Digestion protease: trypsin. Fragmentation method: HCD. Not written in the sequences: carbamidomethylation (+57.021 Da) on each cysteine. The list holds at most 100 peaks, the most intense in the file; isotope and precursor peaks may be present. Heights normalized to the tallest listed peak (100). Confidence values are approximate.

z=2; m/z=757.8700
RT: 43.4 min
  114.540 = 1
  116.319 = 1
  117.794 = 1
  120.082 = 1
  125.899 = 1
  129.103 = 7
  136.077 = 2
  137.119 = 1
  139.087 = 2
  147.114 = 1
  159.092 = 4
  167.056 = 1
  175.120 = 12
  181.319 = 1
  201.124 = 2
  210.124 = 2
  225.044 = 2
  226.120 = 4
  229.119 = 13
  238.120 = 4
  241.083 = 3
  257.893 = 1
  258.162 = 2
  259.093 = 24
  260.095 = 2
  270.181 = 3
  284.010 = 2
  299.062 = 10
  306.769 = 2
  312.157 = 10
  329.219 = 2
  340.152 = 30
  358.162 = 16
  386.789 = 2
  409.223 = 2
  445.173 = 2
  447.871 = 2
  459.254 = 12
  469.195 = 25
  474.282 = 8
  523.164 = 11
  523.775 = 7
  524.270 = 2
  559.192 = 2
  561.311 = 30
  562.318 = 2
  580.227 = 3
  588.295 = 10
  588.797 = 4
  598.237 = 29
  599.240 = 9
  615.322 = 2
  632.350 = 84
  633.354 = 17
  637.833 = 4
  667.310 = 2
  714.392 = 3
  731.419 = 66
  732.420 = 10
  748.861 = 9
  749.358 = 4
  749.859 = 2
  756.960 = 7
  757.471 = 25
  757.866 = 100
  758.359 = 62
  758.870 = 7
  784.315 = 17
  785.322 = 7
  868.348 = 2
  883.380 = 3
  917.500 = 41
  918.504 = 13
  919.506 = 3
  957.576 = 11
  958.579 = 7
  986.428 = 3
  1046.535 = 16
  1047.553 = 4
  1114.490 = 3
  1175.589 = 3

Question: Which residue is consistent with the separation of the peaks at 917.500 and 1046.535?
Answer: The spacing comes out at 129.035. That corresponds to glutamate (E), residue mass 129.043.

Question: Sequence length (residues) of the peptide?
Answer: The peptide has 13 residues.

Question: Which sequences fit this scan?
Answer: [Gln->pyro-Glu]-QEVEEWVASGNKR
Reliability: 0.99

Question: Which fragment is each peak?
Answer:
- 175.120: y1
- 474.282: y4
- 561.311: y5
- 632.350: y6
- 731.419: y7
- 917.500: y8
- 459.254: y8++
- 1046.535: y9
- 523.775: y9++
- 1175.589: y10
- 588.295: y10++
- 637.833: y11++
- 241.083: b2
- 340.152: b3
- 469.195: b4
- 598.237: b5
- 784.315: b6
- 883.380: b7
- 615.322: y6-NH3
- 714.392: y7-NH3
- 580.227: b5-H2O
- 312.157: a3
- 748.861: precursor-H2O++
- 757.866: precursor++
- 201.124: internal EV-CO
- 229.119: internal EV
- 259.093: internal EE
- 358.162: internal EVE
- 445.173: internal EEW
- 159.092: Imm-W
- 260.095: internal EE 13C
- 562.318: y5 13C
- 588.797: y10++ 13C
- 599.240: b5 13C
- 633.354: y6 13C
- 732.420: y7 13C
- 749.358: precursor-H2O++ 13C
- 749.859: precursor-H2O++ 13C2
- 785.322: b6 13C
- 918.504: y8 13C
- 919.506: y8 13C2

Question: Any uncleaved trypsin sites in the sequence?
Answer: 1 in total, after K12.

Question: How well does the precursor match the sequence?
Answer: The calculated m/z comes out at 757.8653, for an error of +6.2 ppm.

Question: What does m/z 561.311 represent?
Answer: The signal at m/z 561.311 is annotated y5: the last 5 residues (SGNKR), charge 1+.

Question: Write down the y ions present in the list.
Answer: y1, y4, y5, y6, y7, y8, y9, y10 and y11.